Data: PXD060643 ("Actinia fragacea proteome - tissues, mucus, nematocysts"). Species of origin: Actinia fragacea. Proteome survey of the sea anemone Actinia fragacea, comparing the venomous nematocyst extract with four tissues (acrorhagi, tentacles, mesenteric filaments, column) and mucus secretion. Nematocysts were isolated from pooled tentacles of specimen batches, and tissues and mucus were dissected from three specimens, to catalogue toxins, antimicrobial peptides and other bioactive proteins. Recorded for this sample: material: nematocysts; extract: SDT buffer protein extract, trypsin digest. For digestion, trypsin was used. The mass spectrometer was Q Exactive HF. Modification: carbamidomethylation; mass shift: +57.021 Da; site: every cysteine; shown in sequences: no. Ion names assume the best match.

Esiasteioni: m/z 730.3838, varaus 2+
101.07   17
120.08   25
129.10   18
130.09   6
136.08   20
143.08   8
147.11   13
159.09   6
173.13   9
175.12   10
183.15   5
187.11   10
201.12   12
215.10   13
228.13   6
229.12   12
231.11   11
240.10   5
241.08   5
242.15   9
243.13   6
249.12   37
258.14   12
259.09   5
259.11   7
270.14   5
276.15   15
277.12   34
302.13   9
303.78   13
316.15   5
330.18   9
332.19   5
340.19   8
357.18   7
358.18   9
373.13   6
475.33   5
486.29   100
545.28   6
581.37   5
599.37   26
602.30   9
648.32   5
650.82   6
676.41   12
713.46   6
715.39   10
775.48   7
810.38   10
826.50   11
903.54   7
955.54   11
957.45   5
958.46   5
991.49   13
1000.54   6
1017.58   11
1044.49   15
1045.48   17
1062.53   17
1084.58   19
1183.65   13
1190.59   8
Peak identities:
m/z 147.11: y1 +K
m/z 276.15: y2 +E
m/z 486.29: y4 +PI
m/z 599.37: y5 +L
m/z 826.50: y7 +NI
m/z 955.54: y8 +E
m/z 1084.58: y9 +E
m/z 1183.65: y10 +V
m/z 277.12: b2 +EF
m/z 129.10: y1-18
m/z 130.09: y1-17
m/z 258.14: y2-18
m/z 581.37: y5-18
m/z 259.11: b2-18
m/z 358.18: b3-18
m/z 957.45: b8-17
m/z 249.12: a2
m/z 201.12: VE-28 internal
m/z 228.13: NI internal
m/z 229.12: VE internal
m/z 241.08: EE-18 internal
m/z 243.13: IE internal
m/z 259.09: EE internal
m/z 340.19: PIE internal
m/z 357.18: ENI internal
m/z 373.13: EEN internal
m/z 120.08: imm F
m/z 958.46: b8-17 13C
Sequence: EFVEENILPIEK
Reliability: probable, 90%
Modifications: none
Explained intensity: 56%
Backbone bonds with an ion: 8 of 11
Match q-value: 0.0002
Order not shown by the fragments: E1-F2, N6-I7, P9-I10
Probably mixed in: DSLQNQVFLLQR [z=2] - y1 175.12, b3 316.15, y5 676.41, y6 775.48, y7 903.54, y8 1017.58